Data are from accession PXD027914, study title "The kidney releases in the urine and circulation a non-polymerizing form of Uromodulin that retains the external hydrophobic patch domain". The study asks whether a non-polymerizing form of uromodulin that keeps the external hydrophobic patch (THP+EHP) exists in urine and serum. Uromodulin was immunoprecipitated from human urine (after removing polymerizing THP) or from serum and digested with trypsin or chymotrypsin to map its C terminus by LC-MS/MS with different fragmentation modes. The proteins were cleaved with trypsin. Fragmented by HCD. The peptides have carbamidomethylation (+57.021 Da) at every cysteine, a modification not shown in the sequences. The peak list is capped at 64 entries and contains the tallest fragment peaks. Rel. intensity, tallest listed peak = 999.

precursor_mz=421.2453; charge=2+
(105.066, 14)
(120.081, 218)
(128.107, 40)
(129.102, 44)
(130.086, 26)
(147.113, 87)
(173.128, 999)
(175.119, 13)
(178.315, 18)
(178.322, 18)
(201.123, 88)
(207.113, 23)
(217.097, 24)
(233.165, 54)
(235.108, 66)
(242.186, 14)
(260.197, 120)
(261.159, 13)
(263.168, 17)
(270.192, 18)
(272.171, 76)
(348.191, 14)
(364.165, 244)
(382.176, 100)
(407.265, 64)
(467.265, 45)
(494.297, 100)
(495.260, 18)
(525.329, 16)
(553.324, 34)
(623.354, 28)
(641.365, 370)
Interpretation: SLFSFIK
Certainty: uncertain, 50%
Other possibilities: SIFSFIK (uncertain, 50%)
I/L variants: identical fragment masses.
Precursor neutral mass: 840.476 Da
Fragment assignments (first sequence): y1 (147.113), y2 (260.197), y3 (407.265), y4 (494.297), y5 (641.365), b2 (201.123), b3 (348.191), y1-H2O (129.102), y1-NH3 (130.086), y2-H2O (242.186), y5-H2O (623.354), a2 (173.128), internal FS-CO (207.113), internal FS-H2O (217.097), internal LF-CO (233.165), internal FS (235.108), internal LF (261.159), internal FSF-H2O (364.165), internal FSF (382.176), internal LFSF (495.260), imm. F (120.081)